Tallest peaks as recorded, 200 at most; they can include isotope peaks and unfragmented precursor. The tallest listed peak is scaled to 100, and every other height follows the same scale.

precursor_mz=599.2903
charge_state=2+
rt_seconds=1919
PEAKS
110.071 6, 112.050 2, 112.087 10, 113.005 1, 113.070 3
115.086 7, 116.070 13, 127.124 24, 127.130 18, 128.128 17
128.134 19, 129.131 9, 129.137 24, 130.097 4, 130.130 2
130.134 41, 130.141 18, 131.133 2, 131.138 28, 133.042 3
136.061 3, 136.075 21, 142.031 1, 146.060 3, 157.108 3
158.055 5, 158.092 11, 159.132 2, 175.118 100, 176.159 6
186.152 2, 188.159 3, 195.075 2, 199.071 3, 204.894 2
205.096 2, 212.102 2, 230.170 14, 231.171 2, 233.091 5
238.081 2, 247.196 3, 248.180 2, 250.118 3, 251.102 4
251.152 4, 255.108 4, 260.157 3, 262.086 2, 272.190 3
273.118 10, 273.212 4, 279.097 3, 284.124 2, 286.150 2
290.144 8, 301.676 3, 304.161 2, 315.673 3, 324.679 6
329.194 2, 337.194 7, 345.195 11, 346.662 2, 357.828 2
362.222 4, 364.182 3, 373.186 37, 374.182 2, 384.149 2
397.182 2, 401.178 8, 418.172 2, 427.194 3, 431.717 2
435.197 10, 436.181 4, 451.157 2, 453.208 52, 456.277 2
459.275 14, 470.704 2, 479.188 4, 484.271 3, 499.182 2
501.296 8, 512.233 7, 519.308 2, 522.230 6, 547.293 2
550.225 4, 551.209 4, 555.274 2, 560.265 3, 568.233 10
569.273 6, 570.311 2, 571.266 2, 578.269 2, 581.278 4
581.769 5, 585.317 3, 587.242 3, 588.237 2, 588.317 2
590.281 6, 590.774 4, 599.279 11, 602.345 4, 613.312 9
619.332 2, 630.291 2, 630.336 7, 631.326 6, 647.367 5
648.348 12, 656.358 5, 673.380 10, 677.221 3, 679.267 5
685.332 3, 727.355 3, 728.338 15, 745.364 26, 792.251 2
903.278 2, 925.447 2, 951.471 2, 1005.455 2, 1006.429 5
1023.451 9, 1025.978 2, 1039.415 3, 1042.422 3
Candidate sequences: {"(+229.16)-DREN(+0.98)YDR": "99%"}
Modifications: a TMT 6/10/11-plex tag on the N-terminus and deamidation on N4
Precursor error: +3.0 ppm
Source protein: Probable ATP-dependent RNA helicase DDX5 (DDX5, P17844)
Residues: 510-516
Organism: Homo sapiens
Measured neutral mass: 1196.566 Da
Order not fixed by the main ion series: none
Labelled peaks: y1 at 175.118; y2 at 290.144; y3 at 453.208; y4 at 568.233; y6^2+ at 427.194; b1 at 345.195; b2 at 501.296; b3 at 630.336; b4 at 745.364; b4^2+ at 373.186; b6 at 1023.451; b6^2+ at 512.233; y1-18 at 157.108; y1-17 at 158.092; y2-17 at 273.118; y3-18 at 435.197; y3-17 at 436.181; y4-18 at 550.225; y4-17 at 551.209; y5-18 at 679.267; b2-17 at 484.271; b3-17 at 613.312; b4-18 at 727.355; b4-17 at 728.338; b4-18^2+ at 364.182; b6-17 at 1006.429; a3 at 602.345; prec-18^2+ at 590.281; prec-17^2+ at 590.774; int(N(+0.98)Y-28) at 251.102; int(N(+0.98)Y) at 279.097; int(RE) at 286.150; int(REN(+0.98)) at 401.178; immonium R-17 at 112.087; immonium Y at 136.075; tag ion at 230.170; tag reporter at 127.124; tag reporter at 127.130; tag reporter at 128.128; tag reporter at 128.134; tag reporter at 129.131; tag reporter at 129.137; tag reporter at 130.130; tag reporter at 130.134; tag reporter at 130.141; tag reporter at 131.133; tag reporter at 131.138; tag ion M+1 at 231.171

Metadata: Source species: Homo sapiens. The sample: strain: MIA PaCa-2; material: cells. Digested with trypsin. The measurements were made on Q Exactive.